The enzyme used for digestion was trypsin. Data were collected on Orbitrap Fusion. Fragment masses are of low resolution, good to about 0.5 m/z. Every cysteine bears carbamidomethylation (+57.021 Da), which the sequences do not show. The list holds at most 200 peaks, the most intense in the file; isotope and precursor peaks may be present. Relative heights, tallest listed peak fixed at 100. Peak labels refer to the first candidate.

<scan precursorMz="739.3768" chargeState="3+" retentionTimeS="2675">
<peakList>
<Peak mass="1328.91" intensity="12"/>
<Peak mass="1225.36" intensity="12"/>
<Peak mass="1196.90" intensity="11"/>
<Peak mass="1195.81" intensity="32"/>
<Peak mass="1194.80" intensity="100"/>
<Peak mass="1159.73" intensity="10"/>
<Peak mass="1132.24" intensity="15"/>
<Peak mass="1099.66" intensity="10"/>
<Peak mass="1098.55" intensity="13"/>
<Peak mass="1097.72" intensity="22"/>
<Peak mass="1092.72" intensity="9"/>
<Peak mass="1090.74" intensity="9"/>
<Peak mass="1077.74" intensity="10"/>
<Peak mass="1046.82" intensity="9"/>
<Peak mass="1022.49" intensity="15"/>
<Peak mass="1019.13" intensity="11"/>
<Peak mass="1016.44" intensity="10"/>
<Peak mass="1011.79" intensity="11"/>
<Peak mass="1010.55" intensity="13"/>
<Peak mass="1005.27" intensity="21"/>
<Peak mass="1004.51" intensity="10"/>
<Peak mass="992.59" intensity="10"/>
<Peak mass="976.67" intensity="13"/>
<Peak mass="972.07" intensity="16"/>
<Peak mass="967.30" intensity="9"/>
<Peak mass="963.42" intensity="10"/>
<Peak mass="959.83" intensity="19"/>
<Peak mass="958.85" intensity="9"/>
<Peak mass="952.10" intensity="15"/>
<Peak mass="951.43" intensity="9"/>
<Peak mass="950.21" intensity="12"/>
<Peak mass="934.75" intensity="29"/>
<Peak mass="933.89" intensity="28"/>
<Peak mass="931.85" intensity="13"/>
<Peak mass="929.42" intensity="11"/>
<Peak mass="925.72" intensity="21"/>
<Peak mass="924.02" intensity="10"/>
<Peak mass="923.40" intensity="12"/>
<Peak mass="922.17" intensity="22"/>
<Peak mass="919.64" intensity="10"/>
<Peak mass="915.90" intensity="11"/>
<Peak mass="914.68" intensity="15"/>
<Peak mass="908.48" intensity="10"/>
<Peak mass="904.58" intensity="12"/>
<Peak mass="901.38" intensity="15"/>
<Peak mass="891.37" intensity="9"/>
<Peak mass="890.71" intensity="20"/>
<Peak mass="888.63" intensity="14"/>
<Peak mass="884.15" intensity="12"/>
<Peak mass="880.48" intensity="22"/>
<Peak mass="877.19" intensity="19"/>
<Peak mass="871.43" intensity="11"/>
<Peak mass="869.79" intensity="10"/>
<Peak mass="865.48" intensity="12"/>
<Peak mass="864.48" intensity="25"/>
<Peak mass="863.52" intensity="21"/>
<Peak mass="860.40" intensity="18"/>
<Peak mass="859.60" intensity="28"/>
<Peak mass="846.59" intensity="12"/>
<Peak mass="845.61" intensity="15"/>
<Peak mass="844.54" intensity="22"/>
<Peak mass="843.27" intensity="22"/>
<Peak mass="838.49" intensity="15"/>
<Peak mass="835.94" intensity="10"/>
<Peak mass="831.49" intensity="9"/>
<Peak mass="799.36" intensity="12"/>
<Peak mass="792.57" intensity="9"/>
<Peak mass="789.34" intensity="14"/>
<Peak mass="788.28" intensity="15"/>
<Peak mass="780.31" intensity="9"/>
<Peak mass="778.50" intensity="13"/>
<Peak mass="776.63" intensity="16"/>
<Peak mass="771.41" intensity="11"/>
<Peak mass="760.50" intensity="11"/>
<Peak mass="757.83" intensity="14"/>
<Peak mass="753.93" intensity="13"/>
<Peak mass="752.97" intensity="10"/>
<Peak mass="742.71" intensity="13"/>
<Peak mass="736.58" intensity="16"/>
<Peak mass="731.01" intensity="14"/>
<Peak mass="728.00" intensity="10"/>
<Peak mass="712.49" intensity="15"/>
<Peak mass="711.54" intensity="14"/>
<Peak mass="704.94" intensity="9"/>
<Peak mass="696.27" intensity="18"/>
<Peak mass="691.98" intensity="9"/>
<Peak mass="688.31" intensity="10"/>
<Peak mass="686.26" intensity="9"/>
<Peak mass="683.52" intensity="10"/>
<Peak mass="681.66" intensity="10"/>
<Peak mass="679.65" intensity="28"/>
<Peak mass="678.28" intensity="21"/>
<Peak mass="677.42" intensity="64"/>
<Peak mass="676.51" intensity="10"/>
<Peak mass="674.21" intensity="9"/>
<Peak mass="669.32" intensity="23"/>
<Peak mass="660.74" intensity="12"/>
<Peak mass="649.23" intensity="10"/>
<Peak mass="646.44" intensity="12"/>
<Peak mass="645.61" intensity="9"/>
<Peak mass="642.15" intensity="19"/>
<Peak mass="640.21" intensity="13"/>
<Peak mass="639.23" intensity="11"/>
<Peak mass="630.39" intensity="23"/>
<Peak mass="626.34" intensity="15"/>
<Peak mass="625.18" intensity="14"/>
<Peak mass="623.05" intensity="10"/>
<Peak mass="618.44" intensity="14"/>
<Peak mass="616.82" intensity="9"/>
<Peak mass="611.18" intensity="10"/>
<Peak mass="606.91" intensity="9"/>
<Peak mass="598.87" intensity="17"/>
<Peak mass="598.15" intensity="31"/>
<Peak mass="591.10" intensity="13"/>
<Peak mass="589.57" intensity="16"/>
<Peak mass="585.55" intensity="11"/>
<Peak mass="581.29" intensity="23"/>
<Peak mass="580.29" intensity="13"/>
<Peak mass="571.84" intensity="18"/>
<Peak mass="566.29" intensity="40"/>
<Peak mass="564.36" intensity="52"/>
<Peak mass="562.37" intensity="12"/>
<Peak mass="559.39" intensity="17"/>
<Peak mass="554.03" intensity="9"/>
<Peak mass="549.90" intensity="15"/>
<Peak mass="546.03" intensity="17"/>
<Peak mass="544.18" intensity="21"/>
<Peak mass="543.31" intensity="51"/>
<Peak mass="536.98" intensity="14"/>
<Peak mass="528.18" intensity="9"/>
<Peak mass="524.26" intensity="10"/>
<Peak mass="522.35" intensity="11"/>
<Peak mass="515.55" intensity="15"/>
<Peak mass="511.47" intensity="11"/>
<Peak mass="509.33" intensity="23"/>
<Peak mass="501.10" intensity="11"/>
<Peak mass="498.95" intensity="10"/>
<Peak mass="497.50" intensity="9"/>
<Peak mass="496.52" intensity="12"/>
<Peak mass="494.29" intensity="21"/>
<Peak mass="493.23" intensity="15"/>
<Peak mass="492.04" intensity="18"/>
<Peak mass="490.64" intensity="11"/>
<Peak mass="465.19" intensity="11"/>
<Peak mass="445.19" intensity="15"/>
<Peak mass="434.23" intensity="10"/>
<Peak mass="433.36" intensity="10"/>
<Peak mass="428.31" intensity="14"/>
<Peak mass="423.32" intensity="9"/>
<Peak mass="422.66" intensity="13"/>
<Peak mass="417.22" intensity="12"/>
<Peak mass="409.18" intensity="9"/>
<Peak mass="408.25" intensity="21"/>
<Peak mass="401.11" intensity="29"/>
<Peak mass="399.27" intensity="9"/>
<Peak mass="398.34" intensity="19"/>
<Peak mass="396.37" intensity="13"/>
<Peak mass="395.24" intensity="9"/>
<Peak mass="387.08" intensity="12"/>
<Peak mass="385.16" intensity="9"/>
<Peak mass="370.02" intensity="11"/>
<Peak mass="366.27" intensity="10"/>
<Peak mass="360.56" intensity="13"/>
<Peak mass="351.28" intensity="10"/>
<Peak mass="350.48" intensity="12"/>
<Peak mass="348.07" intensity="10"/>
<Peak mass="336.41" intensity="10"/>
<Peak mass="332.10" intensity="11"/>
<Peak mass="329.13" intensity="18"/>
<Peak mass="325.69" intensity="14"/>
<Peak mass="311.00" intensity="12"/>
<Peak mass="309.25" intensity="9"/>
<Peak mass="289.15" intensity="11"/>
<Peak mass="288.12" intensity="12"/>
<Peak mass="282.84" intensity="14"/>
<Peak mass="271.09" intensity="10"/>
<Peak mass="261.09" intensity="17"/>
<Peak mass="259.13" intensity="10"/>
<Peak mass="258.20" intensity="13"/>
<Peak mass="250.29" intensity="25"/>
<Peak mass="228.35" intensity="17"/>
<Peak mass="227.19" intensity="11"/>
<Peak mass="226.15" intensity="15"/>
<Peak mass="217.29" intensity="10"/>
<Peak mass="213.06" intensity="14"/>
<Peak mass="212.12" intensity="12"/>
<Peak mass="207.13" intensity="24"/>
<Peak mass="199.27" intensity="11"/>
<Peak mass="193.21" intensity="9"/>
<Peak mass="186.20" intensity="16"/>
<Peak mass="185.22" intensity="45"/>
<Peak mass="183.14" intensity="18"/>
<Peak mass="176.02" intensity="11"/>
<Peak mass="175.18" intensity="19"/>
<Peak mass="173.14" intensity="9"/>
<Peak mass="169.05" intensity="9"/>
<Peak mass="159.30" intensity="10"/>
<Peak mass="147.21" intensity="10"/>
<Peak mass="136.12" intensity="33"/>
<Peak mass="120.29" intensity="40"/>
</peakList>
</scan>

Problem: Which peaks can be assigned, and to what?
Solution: 120.29 -> F immonium | 136.12 -> Y immonium | 175.18 -> y1 | 417.22 -> y4 | 564.36 -> y5 | 598.15 -> y11^2 | 677.42 -> y6 or b12^2 | 679.65 -> y12^2 | 736.58 -> y13^2 | 776.63 -> y7 | 859.60 -> b8 | 860.40 -> b8 13C | 863.52 -> y8 | 1010.55 -> y9 | 1022.49 -> b9 | 1097.72 -> y10 | 1098.55 -> y10 13C | 1194.80 -> y11 | 1195.81 -> y11 13C

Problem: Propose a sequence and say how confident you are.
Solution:
1. FSDPGQLNYPSFSVLFGGKR (confidence 99%)

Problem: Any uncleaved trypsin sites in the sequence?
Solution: It contains 1, located after K19.

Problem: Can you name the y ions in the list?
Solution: y1, y4, y5, y7, y8, y9, y10, y11, y12 and y13.